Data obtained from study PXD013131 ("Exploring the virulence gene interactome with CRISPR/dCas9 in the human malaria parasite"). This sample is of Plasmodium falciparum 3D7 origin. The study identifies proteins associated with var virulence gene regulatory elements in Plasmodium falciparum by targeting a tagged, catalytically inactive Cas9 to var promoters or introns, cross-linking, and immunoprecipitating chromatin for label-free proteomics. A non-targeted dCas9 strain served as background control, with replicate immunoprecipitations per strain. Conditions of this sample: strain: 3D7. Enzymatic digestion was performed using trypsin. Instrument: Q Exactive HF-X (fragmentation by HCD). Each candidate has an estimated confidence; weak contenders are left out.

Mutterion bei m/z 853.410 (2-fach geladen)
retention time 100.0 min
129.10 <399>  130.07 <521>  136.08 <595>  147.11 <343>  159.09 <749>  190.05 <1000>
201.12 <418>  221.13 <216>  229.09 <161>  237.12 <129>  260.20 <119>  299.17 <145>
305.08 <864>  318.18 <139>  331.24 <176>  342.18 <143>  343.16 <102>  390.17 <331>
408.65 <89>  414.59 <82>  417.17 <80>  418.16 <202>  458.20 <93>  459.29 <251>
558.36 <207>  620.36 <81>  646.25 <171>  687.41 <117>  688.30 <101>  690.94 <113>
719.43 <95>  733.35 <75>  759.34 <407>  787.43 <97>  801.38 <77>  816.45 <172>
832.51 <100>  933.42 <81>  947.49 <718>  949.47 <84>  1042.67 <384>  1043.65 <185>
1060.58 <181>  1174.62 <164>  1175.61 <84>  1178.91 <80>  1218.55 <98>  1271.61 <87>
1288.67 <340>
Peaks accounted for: 147.11 -> y1 +K | 260.20 -> y2 +I | 331.24 -> y3 +A | 459.29 -> y4 +Q | 558.36 -> y5 +V | 687.41 -> y6 +E | 816.45 -> y7 +E | 947.49 -> y8 +M | 1060.58 -> y9 +I | 1174.62 -> y10 +N | 1288.67 -> y11 +N | 190.05 -> b1 +[Acetyl]-M[Oxidation] | 305.08 -> b2 +D | 418.16 -> b3 +I | 646.25 -> b5 +NN | 759.34 -> b6 +I | 129.10 -> y1-H2O | 390.17 -> a3 | 229.09 -> int. NN | 299.17 -> int. VQA | 342.18 -> int. INN | 343.16 -> int. DIN
Peptide matches:
* [Acetyl]-M[Oxidation]DINNIMEEVQAIK | 0.99
Modified residues: acetylation on the N-terminus and oxidation on M1; Monoisotopic mass: 1704.8063 Da; Cleavages seen: 13 of 13; Source protein: Eukaryotic translation initiation factor 3 subunit K (PF3D7_0310600.1, Q9NFE6); Species: Plasmodium falciparum; Measured neutral mass: 1704.805 Da; Residues the ladder does not order: none